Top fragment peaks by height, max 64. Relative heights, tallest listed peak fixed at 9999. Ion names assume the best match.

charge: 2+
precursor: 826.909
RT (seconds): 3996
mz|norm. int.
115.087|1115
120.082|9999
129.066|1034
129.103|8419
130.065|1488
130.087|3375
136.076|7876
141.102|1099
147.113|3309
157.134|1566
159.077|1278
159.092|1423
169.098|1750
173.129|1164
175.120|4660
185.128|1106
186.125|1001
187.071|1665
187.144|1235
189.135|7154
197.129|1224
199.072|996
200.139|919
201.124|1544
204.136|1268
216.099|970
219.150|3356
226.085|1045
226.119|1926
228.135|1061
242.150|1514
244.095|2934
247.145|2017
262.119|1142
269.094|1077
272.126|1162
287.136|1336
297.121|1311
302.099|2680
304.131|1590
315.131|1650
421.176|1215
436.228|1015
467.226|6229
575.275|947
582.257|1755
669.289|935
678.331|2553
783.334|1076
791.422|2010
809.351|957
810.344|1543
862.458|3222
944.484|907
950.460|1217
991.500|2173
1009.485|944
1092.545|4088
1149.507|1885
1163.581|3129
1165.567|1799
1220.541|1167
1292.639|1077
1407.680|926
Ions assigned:
175.120  y1 +R
436.228  y4 +GGF
678.331  y6 +NQ
791.422  y7 +I
862.458  y8 +A
991.500  y9 +E
1092.545  y10 +T
1163.581  y11 +A
1292.639  y12 +E
247.145  b2 +VF
219.150  a2
262.119  int(GGF)
297.121  int(NEA-H2O)
315.131  int(NEA)
120.082  immonium F
Possible sequences: {"VFNEATEAINQGGFR": "near certain"}
Modified residues: none | Elemental formula: C72H109N21O24 | Monoisotopic mass: 1651.7954 Da | Explained intensity: 32% | Backbone bonds with an ion: 10 of 14 | Observed mass: 1651.803 Da | Order not shown by the fragments: V1-F2, N10-Q11, G12-F14

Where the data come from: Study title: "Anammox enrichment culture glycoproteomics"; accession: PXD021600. The study covers Candidatus Kuenenia stuttgartensis and Candidatus Brocadia sapporoensis. Conditions of this sample: material: enrichment culture biomass. Digested with trypsin. The instrument was Q Exactive, and the fragmentation method was HCD.